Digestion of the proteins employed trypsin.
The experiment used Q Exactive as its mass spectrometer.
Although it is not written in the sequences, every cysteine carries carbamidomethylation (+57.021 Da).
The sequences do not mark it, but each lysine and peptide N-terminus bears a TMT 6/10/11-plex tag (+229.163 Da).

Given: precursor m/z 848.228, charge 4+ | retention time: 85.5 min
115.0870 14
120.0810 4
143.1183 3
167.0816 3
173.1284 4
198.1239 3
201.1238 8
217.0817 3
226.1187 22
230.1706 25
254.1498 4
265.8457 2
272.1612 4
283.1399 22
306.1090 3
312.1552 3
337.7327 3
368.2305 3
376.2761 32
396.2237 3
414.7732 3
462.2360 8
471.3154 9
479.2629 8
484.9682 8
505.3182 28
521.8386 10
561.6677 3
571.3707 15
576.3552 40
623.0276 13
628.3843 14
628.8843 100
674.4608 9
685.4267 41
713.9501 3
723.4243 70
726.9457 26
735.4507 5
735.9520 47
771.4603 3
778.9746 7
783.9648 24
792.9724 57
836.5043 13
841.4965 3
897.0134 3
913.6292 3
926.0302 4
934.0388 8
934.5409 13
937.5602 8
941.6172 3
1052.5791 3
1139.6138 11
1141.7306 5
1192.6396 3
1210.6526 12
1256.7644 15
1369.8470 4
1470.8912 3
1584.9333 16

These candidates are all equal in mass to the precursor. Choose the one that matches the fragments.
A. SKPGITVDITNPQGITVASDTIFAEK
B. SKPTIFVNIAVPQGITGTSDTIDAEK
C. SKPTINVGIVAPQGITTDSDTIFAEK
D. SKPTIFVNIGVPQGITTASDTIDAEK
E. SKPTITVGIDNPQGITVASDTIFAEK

Final answer: A, SKPGITVDITNPQGITVASDTIFAEK. Tally of matched b and y ions: 27 for A, 5 for B, 11 for C, 5 for D and 17 for E.

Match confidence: secure
Ion assignments:
b8 2+	628.8843
y4	723.4243
b11 2+	792.9724
b10 2+	735.9520
b9 2+	685.4267
y3	576.3552
y1	376.2761
y2	505.3182
b10-H2O 2+	726.9457
cleaved tag	230.1706
b11-H2O 2+	783.9648
int PQG	283.1399
int PQ	226.1187
b11	1584.9333
b7 2+	571.3707
b8	1256.7644
y5	836.5043
b14 2+ isotope	934.5409
y9	1210.6526
y8	1139.6138
b6 2+	521.8386
b5 2+	471.3154
b2	674.4608
y6	937.5602
b14 2+	934.0388
int TV	201.1238
b7	1141.7306
int TV-CO	173.1284
int GIT-H2O	254.1498
b9	1369.8470
imm F	120.0810
int GIT	272.1612
b4 2+	414.7732
b10	1470.8912
int PQ-CO	198.1239
a5	913.6292
y7	1052.5791
int DT	217.0817
b2 2+	337.7327
y9-H2O	1192.6396
b13-NH3 2+	897.0134
b12 2+	841.4965
b5	941.6172
int PQGI	396.2237